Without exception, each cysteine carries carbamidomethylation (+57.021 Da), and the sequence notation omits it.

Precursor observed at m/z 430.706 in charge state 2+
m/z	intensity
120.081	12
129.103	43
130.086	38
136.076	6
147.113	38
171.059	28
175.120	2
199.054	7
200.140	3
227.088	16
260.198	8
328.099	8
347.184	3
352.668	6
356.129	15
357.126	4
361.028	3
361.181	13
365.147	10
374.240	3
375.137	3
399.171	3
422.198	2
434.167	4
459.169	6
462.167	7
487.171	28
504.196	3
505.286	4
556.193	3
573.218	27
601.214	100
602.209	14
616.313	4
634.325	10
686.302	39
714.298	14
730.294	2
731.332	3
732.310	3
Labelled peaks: none
Shortlist: unassigned
Precursor neutral mass: 859.397 Da

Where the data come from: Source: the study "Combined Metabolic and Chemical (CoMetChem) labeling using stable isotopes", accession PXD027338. Sample from Mus musculus. Conditions of this sample: strain: RAW 264.7; material: histones from macrophage cell nuclei; extract: acid extraction, chemical acetylation with 13C4,D6-acetic anhydride, tryptic digest; method: nano-LC-MS/MS, Orbitrap, DDA with inclusion list. Protein cleavage by trypsin. The fragments were produced by HCD.